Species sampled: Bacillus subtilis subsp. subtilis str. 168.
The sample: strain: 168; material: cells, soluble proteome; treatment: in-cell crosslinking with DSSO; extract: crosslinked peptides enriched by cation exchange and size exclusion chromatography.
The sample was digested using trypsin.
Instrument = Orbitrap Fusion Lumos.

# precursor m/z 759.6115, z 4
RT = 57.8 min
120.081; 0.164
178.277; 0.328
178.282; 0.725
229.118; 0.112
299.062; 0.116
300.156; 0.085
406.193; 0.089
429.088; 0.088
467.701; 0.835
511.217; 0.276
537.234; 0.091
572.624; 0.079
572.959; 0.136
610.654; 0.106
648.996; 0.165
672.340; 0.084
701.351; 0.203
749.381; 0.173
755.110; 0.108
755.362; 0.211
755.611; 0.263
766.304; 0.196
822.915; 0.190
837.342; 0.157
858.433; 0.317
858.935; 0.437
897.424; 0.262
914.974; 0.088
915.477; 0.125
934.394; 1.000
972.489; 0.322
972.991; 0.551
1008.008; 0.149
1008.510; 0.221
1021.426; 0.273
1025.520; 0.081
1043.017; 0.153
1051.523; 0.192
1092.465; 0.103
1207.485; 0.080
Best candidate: GAQTASHMIKPDLFFALDASPANDMSGDK, 0.90
Mods: none | Elemental formula: C131H203N35O44S2 | Explained intensity: 84% | Cleavages seen: 13 of 28 | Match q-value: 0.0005 | Protein match: Putative aminopeptidase YtoP (ytoP, O34924) | Protein positions: 218-246 | Taxon: Bacillus subtilis | Order not shown by the fragments: G1-I9, P11-F14, N23-D24, S26-K29
Assignments:
120.081: immonium F
229.118: int DL
300.156: int ALD
406.193: y4
467.701: y9²⁺
511.217: y10²⁺
537.234: y5
572.624: b16³⁺
572.959: b16³⁺+i
672.340: b19³⁺
701.351: b20³⁺
749.381: b14²⁺
755.110: prec-H2O⁴⁺
755.362: prec-NH3⁴⁺
755.611: prec-NH3⁴⁺+i
766.304: y7
822.915: b15²⁺
837.342: y8
858.433: b16²⁺
858.935: b16²⁺+i
897.424: b9
914.974: b17²⁺
915.477: b17²⁺+i
934.394: y9
972.489: b18²⁺
972.991: b18²⁺+i
1008.008: b19²⁺
1008.510: b19²⁺+i
1021.426: y10
1025.520: b10
1043.017: b20-NH3²⁺
1051.523: b20²⁺
1092.465: y11
1207.485: y12